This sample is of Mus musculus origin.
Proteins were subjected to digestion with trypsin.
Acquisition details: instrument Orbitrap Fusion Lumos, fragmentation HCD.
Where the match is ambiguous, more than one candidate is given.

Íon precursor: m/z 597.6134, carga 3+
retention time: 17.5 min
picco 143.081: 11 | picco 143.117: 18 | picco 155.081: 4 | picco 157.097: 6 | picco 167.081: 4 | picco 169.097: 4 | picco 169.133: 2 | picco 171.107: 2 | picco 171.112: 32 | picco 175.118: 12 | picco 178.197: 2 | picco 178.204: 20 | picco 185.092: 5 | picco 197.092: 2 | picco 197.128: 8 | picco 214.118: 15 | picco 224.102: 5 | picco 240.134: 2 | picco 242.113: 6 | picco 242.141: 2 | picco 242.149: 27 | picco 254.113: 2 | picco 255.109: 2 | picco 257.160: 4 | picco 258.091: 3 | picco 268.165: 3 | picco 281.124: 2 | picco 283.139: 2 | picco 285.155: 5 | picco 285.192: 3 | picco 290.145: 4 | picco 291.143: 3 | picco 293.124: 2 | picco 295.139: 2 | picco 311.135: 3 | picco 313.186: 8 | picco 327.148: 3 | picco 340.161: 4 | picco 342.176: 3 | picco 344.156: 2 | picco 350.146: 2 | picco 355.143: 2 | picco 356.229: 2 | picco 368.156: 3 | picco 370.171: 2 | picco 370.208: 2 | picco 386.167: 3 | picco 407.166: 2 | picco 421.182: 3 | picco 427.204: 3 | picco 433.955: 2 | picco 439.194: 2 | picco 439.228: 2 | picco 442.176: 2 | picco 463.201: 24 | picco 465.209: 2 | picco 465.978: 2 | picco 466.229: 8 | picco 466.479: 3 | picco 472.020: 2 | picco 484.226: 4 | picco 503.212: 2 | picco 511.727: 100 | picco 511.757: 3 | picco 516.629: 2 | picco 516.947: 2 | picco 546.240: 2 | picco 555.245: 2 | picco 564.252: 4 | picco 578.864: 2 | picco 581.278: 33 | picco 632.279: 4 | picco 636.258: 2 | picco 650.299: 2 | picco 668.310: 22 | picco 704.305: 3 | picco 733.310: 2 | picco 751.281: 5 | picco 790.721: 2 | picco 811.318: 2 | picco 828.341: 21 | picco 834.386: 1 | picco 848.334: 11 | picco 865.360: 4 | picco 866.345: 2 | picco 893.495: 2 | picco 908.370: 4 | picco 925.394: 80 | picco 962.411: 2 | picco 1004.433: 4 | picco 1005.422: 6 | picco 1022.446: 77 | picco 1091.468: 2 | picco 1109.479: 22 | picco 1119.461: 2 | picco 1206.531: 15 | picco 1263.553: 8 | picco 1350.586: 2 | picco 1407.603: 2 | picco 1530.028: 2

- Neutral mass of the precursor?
  The m/z less the proton mass (1.00728), all multiplied by 3, is 1789.818 Da.

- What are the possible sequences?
  VAAAAGSGPSPPC(+57.02)SPGHDR (confidence 99%)

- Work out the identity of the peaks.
  internal AA (143.081), a(2) (143.117), internal GP (155.081), internal PS-CO (157.097), internal PS-H2O (167.081), b(2) (171.112), y(1) (175.118), internal PS (185.092), internal AAA (214.118), internal SGP-H2O (224.102), internal SGP (242.113), b(3) (242.149), internal PC(+57.02) (258.091), internal AAAA (285.155), a(4) (285.192), y(2) (290.145), y(5)++ (291.143), b(4) (313.186), internal PPC(+57.02) (355.143), internal PGHD (407.166), y(3) (427.204), internal SPPC(+57.02) (442.176), y(8)++ (463.201), y(4) (484.226), y(9)-NH3++ (503.212), y(9)++ (511.727), y(10)-H2O++ (546.240), y(10)++ (555.245), y(5)-NH3 (564.252), y(5) (581.278), y(12)++ (632.279), internal PC(+57.02)SPGH (636.258), y(6)-H2O (650.299), y(6) (668.310), y(14)++ (704.305), y(7)-NH3 (811.318), y(7) (828.341), y(8)-NH3 (908.370), y(8) (925.394), y(9)-H2O (1004.433), y(9)-NH3 (1005.422), y(9) (1022.446), y(10)-H2O (1091.468), y(10) (1109.479), y(11) (1206.531), y(12) (1263.553), y(13) (1350.586), y(14) (1407.603)

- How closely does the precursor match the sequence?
  Theoretical m/z = 597.6128, thus error = +1.0 ppm.

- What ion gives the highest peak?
  The peak at m/z 511.727 belongs to y(9)++, i.e. the last 9 residues (PPCSPGHDR), charge 2+.